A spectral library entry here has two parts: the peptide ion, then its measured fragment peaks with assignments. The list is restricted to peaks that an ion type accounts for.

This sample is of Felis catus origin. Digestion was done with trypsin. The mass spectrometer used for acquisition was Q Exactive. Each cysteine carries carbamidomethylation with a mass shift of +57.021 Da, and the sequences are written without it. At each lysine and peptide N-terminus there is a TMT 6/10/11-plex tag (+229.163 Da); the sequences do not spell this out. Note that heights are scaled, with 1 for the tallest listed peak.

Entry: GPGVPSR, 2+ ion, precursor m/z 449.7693
[
- 175.119 [1.000] y1
- 230.171 [0.863] whole tag
- 540.335 [0.686] b4
- 512.340 [0.591] a4
- 342.177 [0.470] y3-NH3
- 441.267 [0.467] b3
- 440.769 [0.277] p-H2O++
- 287.192 [0.209] b1
- 158.093 [0.195] y1-NH3
- 112.087 [0.154] imm(R-NH3)
- 359.204 [0.150] y3
- 245.125 [0.140] y2-NH3
- 612.345 [0.138] y6
- 259.197 [0.076] a1
]
Estimated probability: 0.95